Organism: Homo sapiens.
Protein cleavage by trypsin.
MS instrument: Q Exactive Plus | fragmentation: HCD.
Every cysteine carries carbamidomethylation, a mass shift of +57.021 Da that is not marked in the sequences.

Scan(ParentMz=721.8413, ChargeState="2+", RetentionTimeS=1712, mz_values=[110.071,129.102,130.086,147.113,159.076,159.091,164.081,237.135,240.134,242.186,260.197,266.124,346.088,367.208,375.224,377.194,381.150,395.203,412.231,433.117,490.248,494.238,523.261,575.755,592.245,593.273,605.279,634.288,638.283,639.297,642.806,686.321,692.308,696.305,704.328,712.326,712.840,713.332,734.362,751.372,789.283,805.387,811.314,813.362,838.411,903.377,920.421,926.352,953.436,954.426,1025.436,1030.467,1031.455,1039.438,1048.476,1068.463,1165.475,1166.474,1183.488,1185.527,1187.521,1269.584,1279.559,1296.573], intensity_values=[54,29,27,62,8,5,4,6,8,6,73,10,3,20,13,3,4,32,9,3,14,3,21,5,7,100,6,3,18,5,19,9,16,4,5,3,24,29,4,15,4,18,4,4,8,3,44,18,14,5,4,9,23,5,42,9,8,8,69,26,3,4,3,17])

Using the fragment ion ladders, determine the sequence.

With a charge of 2+, the precursor at m/z 721.8413 amounts to 1441.668 Da as a neutral molecule.

y ions read from the C-terminal end; the starting point is water plus a proton (19.018):
y1 147.113: +128.095 = K
y2 260.197: +113.084 = L/I
y3 375.224: +115.027 = D
y4 490.248: +115.024 = D
y5 605.279: +115.031 = D
y6 692.308: +87.029 = S
y7 805.387: +113.079 = L/I
y8 920.421: +115.034 = D
y9 1048.476: +128.055 = Q
y10 1185.527: +137.051 = H
Interval from the last y ion to the full peptide (MH+): 257.15 = a gap, perhaps E + K, or R + T

b ions: N-terminus first, starting mass one proton (1.007):
b2 159.076: +158.069 = a gap, perhaps A + S, or G + T
b4 395.203: +236.127 = a gap, perhaps H + V
b5 523.261: +128.058 = Q
b6 638.283: +115.022 = D
b7 751.372: +113.089 = L/I
b8 838.411: +87.039 = S
b9 953.436: +115.025 = D
b10 1068.463: +115.027 = D
b11 1183.488: +115.025 = D
b12 1296.573: +113.085 = L/I
Between the last b ion and the whole peptide (MH+ - H2O): 128.09 = K

Joining the ladders at b 159.076 and y 1185.527: 99.08 = V

The steps fix <158.069>VHQDLSDDDLK, where a mass stands for residues that they leave open. Mass does not tell L from I, so L stands for either.

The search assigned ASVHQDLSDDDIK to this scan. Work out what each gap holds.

158.069: AS, 158.069 by calculation
The whole peptide comes to 1441.669 Da, against 1441.668 measured.

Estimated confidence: secure
Peak labels:
ion	m/z
y1+	147.113
y2+	260.197
y3+	375.224
y4+	490.248
y5+	605.279
y6+	692.308
y7+	805.387
y8+	920.421
y9+	1048.476
y10+	1185.527
y10++	593.273
y11++	642.806
y12++	686.321
b2+	159.076
b4+	395.203
b5+	523.261
b6+	638.283
b7+	751.372
b8+	838.411
b9+	953.436
b10+	1068.463
b11+	1183.488
b11++	592.245
b12+	1296.573
y1-H2O+	129.102
y1-NH3+	130.086
y2-H2O+	242.186
y9-H2O+	1030.467
y9-NH3+	1031.455
y11-NH3++	634.288
b3-H2O+	240.134
b4-H2O+	377.194
b11-H2O+	1165.475
a4+	367.208
parent-H2O++	712.840
parent-NH3++	713.332
int. VH	237.135
int. HQ	266.124
int. DDD	346.088
int. HQD	381.150
int. SDDD	433.117
int. HQDL	494.238
imm. H	110.071
b11-H2O+ 13C	1166.474